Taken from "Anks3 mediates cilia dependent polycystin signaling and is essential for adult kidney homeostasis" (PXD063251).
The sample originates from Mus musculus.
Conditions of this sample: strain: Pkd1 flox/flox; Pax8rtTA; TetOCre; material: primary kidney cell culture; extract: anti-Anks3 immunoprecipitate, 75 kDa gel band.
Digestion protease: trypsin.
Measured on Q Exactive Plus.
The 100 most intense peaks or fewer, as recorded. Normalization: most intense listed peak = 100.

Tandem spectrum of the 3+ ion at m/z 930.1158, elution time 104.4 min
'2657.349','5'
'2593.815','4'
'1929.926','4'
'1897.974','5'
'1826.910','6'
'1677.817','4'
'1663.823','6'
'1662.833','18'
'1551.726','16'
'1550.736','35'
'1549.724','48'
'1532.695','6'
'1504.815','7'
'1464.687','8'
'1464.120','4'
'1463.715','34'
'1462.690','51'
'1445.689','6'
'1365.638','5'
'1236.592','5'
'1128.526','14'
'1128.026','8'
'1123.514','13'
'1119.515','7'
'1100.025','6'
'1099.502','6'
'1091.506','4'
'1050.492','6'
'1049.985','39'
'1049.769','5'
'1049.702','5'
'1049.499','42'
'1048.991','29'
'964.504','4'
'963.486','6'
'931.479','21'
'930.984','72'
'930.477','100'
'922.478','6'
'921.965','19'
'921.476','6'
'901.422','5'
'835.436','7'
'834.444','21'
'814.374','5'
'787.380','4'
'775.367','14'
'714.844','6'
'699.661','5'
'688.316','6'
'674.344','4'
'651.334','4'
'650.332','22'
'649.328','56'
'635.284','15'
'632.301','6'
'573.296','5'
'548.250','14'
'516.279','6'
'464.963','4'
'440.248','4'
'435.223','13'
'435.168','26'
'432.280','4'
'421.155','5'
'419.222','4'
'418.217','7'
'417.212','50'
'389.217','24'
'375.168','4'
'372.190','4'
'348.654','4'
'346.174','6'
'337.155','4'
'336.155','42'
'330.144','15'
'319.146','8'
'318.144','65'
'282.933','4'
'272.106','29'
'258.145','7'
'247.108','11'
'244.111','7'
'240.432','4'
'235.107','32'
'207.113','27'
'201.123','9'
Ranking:
1. AYTVVGTPC(+71.04)YISPELC(+57.02)EGKPYNQK [favoured]
Neutral mass: 2787.326 Da
Assigned peaks: 201.123 (internal TV), 207.113 (a2), 235.107 (b2), 244.111 (internal PC(+71.04)-CO), 258.145 (y2-NH3), 272.106 (internal PC(+71.04)), 318.144 (b3-H2O), 319.146 (b3-H2O 13C), 336.155 (b3), 337.155 (b3 13C), 372.190 (y3-NH3), 375.168 (internal PYN), 389.217 (y3), 417.212 (b4-H2O), 418.217 (b4-H2O 13C), 419.222 (b4-H2O 13C2), 435.168 (internal PC(+71.04)Y), 435.223 (b4), 516.279 (b5-H2O), 548.250 (internal PC(+71.04)YI), 573.296 (b6-H2O), 632.301 (y5-NH3), 635.284 (internal PC(+71.04)YIS), 649.328 (y5), 650.332 (y5 13C), 651.334 (y5 13C2), 674.344 (b7-H2O), 775.367 (y13++), 834.444 (y7), 963.486 (y8), 1048.991 (y17++), 1049.499 (y17++ 13C), 1099.502 (y18++), 1119.515 (y19-NH3++), 1123.514 (y9), 1128.026 (y19++), 1128.526 (y19++ 13C), 1236.592 (y10), 1365.638 (y11), 1462.690 (y12), 1532.695 (y13-NH3), 1549.724 (y13), 1550.736 (y13 13C)